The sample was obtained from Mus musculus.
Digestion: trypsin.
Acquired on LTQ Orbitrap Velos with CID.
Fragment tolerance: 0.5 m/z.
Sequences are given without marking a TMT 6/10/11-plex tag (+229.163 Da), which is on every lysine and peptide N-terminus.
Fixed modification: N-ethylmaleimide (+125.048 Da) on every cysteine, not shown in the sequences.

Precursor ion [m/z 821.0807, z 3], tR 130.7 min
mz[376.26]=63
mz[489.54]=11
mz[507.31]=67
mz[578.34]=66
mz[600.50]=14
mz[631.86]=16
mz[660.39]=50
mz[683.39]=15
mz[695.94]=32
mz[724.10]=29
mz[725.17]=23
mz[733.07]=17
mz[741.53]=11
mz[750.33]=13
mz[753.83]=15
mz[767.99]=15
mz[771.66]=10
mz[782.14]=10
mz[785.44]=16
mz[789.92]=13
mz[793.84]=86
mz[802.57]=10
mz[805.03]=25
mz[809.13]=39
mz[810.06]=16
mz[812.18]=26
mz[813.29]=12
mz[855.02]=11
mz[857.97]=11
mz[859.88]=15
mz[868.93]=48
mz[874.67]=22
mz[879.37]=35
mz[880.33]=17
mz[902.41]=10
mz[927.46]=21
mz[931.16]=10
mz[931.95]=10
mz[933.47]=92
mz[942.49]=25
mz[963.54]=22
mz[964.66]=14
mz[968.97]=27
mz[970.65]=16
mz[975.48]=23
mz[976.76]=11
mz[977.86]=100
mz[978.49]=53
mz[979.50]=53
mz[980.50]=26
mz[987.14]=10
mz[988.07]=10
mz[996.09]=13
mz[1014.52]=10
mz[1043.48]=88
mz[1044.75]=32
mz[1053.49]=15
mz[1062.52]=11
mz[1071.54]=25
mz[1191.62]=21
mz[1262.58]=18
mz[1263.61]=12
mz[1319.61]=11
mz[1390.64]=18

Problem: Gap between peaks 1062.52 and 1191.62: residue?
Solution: Subtraction gives 129.10, which matches the residue mass of glutamate (E) (129.04).

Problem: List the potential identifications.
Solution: LGSFCLSEAGAGSDSFAMK (99%)

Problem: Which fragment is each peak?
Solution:
y1	376.26
y2	507.31
y3	578.34
y10(2+)	600.50
b9(2+)	631.86
b10(2+)	660.39
b11(2+)	695.94
b13(2+)	767.99
b15-18(2+)	859.88
b15(2+)	868.93
y6	927.46
b16-18(2+)	933.47
b16(2+)	942.49
b17-18(2+)	968.97
b6	975.48
b17(2+)	977.86
y16(2+)	988.07
y7	1014.52
b18(2+)	1043.48
y8-18	1053.49
b7	1062.52
y8	1071.54
b8	1191.62
b9	1262.58
b9+i	1263.61
b10	1319.61
b11	1390.64

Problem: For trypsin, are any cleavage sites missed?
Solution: No, none.